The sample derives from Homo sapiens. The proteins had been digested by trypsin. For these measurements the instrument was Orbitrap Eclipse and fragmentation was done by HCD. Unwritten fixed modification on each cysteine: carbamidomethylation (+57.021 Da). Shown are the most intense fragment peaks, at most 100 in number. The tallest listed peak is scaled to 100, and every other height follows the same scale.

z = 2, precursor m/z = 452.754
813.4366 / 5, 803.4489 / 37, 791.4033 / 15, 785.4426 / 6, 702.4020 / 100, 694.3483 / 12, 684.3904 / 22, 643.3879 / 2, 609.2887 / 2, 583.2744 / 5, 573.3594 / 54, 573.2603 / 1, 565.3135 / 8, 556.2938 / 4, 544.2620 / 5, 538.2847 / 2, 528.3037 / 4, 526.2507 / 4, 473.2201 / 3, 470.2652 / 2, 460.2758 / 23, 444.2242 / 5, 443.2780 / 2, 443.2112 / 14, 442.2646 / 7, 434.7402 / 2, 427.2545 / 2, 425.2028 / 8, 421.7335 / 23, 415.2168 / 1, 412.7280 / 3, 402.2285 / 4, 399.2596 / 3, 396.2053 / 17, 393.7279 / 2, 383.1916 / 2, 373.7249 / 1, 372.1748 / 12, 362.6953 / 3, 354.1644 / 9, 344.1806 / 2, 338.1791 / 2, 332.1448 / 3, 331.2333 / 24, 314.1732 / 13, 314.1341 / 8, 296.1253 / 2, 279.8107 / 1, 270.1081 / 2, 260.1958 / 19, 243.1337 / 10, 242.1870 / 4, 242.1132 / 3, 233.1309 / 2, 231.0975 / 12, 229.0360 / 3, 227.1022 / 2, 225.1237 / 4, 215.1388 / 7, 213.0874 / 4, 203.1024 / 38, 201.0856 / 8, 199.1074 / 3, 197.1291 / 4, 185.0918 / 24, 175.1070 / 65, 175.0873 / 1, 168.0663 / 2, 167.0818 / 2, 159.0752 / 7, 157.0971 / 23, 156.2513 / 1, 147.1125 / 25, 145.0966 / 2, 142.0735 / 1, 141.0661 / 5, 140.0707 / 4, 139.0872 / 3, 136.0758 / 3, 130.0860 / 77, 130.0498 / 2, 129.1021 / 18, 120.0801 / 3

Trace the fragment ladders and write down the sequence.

The precursor ion at m/z 452.754 carries charge 2+, so its neutral mass is 903.493 Da.

y ions, from the C-terminus, starting at water plus a proton (19.018):
y1 147.1125: +128.0947 = K
y2 260.1958: +113.0833 = L/I
y3 331.2333: +71.0375 = A
y4 460.2758: +129.0425 = E
y5 573.3594: +113.0836 = L/I
y6 702.4020: +129.0426 = E
y7 803.4489: +101.0469 = T
Step from the last y ion to MH+: 101.05 = T

Series: b; read from: N-terminus; start: a proton (1.007):
b2 203.1024: +202.0951 = a gap that may be A + M, or T + T (this step gives no order)
b3 332.1448: +129.0424 = E

Record: peptide TTELEALK, matched; mass 903.491 Da, calculated. Telling L from I takes more than these masses.

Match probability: 99%
Annotation: y1-H2O 129.1021, y1-NH3 130.0860, y1 147.1125, a2 175.1070, b2-H2O 185.0918, int(EA) 201.0856, b2 203.1024, int(TE-H2O) 213.0874, int(EL-CO) 215.1388, int(EL-H2O) 225.1237, int(TE) 231.0975, y2-H2O 242.1870, int(EL) 243.1337, y2 260.1958, b3-H2O 314.1341, int(LEA) 314.1732, y3 331.2333, b3 332.1448, int(TEL) 344.1806, int(ELE-H2O) 354.1644, int(ELE) 372.1748, y7²⁺ 402.2285, int(LEAL) 427.2545, y4-H2O 442.2646, int(ELEA) 443.2112, y4 460.2758, int(TELE) 473.2201, y5 573.3594, y6-H2O 684.3904, y6 702.4020, y7-H2O 785.4426, y7 803.4489